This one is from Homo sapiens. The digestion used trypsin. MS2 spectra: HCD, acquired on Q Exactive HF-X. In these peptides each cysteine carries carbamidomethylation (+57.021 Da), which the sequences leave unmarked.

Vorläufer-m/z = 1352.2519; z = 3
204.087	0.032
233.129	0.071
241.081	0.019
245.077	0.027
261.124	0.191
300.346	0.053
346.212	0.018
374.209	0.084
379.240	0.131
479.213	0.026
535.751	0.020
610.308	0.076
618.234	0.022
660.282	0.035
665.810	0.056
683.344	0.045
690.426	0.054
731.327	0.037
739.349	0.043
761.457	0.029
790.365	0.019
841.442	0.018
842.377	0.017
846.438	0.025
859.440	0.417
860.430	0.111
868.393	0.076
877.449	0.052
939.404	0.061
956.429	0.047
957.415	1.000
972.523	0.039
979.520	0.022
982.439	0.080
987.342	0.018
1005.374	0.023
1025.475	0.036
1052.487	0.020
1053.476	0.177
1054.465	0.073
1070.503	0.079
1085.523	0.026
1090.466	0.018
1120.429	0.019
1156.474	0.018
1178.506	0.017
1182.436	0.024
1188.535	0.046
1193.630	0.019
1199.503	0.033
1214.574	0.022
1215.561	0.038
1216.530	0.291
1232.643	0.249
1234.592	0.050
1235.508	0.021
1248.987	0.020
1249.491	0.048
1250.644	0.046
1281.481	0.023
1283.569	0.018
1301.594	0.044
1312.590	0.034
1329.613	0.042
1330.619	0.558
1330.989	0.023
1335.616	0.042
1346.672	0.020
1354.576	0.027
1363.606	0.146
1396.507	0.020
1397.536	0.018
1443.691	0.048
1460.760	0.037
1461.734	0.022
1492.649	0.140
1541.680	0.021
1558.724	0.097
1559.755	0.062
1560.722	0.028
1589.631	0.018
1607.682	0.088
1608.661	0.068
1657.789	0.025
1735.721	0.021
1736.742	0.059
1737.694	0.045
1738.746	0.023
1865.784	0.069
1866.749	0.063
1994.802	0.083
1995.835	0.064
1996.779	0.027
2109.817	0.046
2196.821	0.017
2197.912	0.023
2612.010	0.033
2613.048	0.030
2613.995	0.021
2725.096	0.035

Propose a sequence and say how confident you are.
R(+6.02)ANFDEENAYFEDEEEDSSNVDLPYIPAENS(+79.97)PTR(+6.02), secure, 99%

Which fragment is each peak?
y8 957.42, y11 1330.62, y8-H3PO4 859.44, b10 1216.53, y11-H3PO4 1232.64, internal-PY 261.12, b9 1053.48, b11 1363.61, b12 1492.65, y3 379.24, y13 1558.72, b13 1607.68, internal-LPY 374.21, b16 1994.80, b8 982.44, y9 1070.50, b7 868.39, b5 610.31, internal-PY-CO 233.13, b15 1865.78, y8-H2O 939.40, b14 1736.74, y11^2+ 665.81, y12 1443.69, b21^2+ M+1 1249.49, a10 1188.54, b17 2109.82, b6 739.35, a11 1335.62, y9-H3PO4 972.52, y10-H2O 1215.56, y13-H3PO4 1460.76, a9 1025.48, y5 660.28, b23 2725.10, y11-H2O 1312.59, b22 2612.01, b10-NH3 1199.50, internal-DE 245.08, y8^2+ 479.21, y14 1657.79, y13-NH3 1541.68, y9^2+ 535.75, b21^2+ 1248.99, y9-H2O 1052.49, b13-H2O 1589.63, b18 2196.82